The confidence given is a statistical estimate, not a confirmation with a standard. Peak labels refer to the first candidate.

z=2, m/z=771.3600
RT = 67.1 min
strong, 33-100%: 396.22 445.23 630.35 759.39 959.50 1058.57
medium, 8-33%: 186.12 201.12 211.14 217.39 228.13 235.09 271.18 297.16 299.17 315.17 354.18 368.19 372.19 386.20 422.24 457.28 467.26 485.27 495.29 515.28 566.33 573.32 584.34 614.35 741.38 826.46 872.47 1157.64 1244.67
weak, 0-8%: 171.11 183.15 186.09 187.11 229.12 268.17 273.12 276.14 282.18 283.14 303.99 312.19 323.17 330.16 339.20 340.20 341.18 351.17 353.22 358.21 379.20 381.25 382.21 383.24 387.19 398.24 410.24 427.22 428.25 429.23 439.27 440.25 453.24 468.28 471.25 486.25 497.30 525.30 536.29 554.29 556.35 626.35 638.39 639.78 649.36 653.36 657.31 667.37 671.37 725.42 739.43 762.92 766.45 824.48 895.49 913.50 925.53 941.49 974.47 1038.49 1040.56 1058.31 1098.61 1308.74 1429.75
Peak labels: a2 201.12, b2 229.12, y3 383.24, y10++ 657.31, y6-NH3 759.39, y8-CH4SO 974.47, y8 1038.49
Matches:
  DIFQDM(ox)VMYHVK - 0.60
  DIFQDMVM(ox)YHVK - 0.30
Localization is not certain.
Protein match: Phosphodiesterase (pde6a, Q800E7)
Probably mixed in: LGGASVVSLEGKPLTD, 2+, precursor 771.92. Ions: b2 171.11, b3 228.13, y2 235.09, b4 299.17, b5 386.20, y4 445.23, b6 485.27, y5 573.32, b7 584.34, y6 630.35, y8 872.47, b10 913.50, y9 959.50, y10 1058.57, b12 1098.61, y11 1157.64, y12 1244.67, y15 1429.75

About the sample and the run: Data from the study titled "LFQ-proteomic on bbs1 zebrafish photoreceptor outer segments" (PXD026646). organism=Danio rerio. Sample details: material: photoreceptor outer segments (retina); genotype: wild type sibling; time: adult, 5 months; extract: sucrose gradient enriched outer segments. The protease here was trypsin. Acquisition: HCD on Q Exactive HF.